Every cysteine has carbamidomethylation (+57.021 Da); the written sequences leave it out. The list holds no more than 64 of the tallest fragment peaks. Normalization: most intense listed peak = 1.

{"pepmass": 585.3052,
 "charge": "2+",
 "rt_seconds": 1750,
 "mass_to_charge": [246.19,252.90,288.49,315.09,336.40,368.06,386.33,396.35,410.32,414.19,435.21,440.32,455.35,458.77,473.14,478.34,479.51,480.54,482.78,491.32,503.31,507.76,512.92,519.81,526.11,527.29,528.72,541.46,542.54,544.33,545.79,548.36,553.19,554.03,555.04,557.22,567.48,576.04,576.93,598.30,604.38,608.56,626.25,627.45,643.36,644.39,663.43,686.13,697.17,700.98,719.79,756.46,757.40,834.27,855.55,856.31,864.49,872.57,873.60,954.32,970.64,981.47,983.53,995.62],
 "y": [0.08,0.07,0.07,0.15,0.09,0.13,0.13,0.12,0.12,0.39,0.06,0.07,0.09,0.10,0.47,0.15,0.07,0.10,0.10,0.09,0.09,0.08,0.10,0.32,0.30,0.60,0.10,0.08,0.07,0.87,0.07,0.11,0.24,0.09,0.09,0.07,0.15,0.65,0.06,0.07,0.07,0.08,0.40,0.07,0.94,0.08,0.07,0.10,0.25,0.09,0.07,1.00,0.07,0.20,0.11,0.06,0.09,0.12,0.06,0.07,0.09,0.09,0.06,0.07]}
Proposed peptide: AGADVLVAHM(ox)GL
How sure: confident, 99%
Alternatives: n/a
PTMs: oxidation on M10; Elemental formula: C50H84N14O16S; Error: +4.1 ppm; Intensity explained: 64%; Bond coverage: 9 of 11; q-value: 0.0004; Protein: Phosphoenolpyruvate hydrolase family protein (ACWI_08350, A0A1F2PK07); Position in protein: 174-185; Protein's organism: Acetobacterium wieringae; Precursor neutral mass: 1168.596 Da; Specificity: one end was not made by the enzyme; Order not shown by the fragments: A1-A3
Fragment assignments:
756.46 y7
643.36 y6
544.33 y5
576.04 p-H2O^2+
527.29 b6
473.14 y4
626.25 b7
414.19 b5
519.81 b11^2+
526.11 y5-H2O
834.27 b9
315.09 b4
386.33 a5
396.35 b5-H2O
855.55 y8
970.64 y9
981.47 b10
644.39 y6 isotope
627.45 b7 isotope
757.40 y7 isotope
598.30 a7

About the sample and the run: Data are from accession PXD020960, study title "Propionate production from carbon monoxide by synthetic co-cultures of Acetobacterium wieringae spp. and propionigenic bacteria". Species listed for the study: Acetobacterium wieringae and Anaerotignum neopropionicum DSM 3847. Conditions of this sample: strain: Acetobacterium wieringae strain JM + Anaerotignum neopropionicum DSM 3847; material: cell pellet; treatment: carbon monoxide with 20 mM acetate; medium: basal medium with 1 mM formate, 0.1 g/L yeast extract, 20 mM acetate, CO/N2/CO2 (50:30:20) headspace; time: day 15; extract: SDS lysate, in-gel trypsin digest; fraction: gel slice 3. Digestion was done with trypsin. The instrument in this experiment was LTQ Orbitrap; ions were fragmented by CID. Low-resolution MS/MS; allow 0.5 m/z on fragment masses.